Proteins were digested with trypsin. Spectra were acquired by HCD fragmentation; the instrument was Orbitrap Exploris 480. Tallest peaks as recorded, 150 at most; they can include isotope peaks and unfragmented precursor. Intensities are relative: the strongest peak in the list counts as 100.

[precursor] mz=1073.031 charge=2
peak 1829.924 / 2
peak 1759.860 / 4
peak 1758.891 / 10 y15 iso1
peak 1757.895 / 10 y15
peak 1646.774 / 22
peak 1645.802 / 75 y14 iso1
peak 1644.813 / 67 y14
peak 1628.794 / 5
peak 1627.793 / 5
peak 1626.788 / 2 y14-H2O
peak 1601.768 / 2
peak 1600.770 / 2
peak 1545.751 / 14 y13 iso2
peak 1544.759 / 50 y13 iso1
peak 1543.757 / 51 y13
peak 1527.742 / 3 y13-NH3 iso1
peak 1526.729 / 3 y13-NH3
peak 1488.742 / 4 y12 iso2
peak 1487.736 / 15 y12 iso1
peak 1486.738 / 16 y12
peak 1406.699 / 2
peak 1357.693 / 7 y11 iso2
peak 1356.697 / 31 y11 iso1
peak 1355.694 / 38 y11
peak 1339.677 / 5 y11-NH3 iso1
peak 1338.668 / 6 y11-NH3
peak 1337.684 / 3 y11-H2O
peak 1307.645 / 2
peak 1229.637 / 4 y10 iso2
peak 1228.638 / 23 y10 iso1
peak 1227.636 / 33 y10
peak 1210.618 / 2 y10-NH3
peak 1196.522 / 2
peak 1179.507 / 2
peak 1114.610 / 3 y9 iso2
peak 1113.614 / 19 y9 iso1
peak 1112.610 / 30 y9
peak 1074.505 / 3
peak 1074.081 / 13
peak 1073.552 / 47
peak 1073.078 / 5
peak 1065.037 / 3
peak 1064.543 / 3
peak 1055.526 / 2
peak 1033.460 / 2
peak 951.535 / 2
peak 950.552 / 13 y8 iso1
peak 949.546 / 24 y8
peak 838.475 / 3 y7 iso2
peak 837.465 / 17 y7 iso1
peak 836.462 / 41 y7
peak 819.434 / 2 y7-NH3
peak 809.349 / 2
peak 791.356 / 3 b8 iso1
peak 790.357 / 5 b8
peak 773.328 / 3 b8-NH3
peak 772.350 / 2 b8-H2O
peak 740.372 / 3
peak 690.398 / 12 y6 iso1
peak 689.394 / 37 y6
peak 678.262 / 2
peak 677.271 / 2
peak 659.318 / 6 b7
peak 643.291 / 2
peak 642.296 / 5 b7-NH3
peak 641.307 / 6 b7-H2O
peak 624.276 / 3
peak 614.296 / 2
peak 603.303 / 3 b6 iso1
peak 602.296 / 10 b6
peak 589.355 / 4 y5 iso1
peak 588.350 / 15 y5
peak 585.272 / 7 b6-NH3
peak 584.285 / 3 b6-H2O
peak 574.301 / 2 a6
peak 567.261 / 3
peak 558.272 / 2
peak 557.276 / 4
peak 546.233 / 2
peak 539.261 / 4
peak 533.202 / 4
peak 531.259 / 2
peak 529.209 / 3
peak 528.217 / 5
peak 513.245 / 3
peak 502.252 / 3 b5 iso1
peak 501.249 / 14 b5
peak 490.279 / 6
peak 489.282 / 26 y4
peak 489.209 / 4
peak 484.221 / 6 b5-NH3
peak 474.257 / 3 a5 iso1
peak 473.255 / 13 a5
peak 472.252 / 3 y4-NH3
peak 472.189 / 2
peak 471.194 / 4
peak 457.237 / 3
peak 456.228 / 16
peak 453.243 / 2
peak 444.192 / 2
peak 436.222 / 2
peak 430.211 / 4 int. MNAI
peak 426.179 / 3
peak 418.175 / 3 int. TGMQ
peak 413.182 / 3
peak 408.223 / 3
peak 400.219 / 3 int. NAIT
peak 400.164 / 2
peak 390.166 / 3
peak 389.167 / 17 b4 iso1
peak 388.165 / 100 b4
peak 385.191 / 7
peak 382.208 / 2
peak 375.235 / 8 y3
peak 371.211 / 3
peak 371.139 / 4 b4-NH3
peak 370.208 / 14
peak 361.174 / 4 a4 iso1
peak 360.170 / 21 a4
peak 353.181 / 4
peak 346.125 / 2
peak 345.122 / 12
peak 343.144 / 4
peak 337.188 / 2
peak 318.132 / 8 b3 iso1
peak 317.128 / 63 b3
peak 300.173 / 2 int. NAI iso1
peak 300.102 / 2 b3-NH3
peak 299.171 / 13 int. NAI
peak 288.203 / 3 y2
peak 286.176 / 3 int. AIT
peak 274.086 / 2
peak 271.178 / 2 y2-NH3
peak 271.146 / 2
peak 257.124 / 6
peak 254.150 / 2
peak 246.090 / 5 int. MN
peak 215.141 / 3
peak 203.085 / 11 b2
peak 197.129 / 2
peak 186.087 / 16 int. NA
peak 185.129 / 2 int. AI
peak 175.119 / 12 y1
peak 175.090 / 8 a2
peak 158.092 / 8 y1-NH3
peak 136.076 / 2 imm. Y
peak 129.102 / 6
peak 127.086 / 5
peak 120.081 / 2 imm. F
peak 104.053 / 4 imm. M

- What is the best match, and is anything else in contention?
  1. AMNAITGMQDYLFTVNSIR [0.99]